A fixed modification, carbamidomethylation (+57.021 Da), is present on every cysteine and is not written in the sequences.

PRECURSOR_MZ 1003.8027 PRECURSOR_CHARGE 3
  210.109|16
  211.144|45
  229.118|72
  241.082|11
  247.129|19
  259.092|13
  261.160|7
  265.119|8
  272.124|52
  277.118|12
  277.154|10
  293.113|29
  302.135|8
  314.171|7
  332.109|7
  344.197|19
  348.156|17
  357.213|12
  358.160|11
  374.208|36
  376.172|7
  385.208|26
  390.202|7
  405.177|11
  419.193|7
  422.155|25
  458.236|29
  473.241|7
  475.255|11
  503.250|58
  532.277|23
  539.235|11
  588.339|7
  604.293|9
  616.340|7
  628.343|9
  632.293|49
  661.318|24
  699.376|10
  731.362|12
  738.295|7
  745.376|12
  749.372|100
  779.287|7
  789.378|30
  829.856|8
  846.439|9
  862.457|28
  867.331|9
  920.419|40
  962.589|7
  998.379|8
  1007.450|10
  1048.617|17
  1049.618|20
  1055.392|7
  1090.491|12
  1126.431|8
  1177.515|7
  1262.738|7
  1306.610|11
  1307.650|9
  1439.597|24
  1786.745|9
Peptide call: AAEIFEQMSTSEDFAEFLTLPLYEEV
P(correct): 99%
Close rivals: none close
PTMs: none
Molecular formula: C137H201N27O47S
Precursor error: -0.9 ppm
Explained intensity: 76%
Protein match: Malate synthase (aceB, Q0K9K7)
Precursor neutral mass: 3008.386 Da
Stretches of unproven order: A1-E3, T10-D13, F14-E16, F17-T19, P21-L22, E25-V26
Peak labels: y2 (247.129), y3 (376.172), y4 (539.235), y6 (749.372), y7 (862.457), b3 (272.124), b4 (385.208), b5 (532.277), b6 (661.318), b7 (789.378), b8 (920.419), b9 (1007.450), b13 (1439.597), b16 (1786.745), y2-H2O (229.118), y3-H2O (358.160), y6-H2O (731.362), b10-H2O (1090.491), b11-H2O (1177.515), a4 (357.213), internal-LP (211.144), internal-EE-H2O (241.082), internal-EE (259.092), internal-IF (261.160), internal-YE-CO (265.119), internal-FE (277.118), internal-LY (277.154), internal-YE (293.113), internal-AEI (314.171), internal-SED (332.109), internal-FAE (348.156), internal-PLY (374.208), internal-EIF (390.202), internal-FEQ (405.177), internal-YEE (422.155), internal-PLYE (503.250), internal-PLYEE (632.293)

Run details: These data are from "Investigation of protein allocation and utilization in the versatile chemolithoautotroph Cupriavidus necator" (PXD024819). Taxonomy: Cupriavidus necator H16. Experimental condition: strain: H16 (DSM 428); genome: GCA_000009285.2; material: whole cells; setting: chemostat steady state; medium: minimal medium, ammonium limitation (fructose carbon source); dilution rate: 0.25 per hour. Cleaved with trypsin. Fragment spectra were generated by HCD and measured on Q Exactive HF.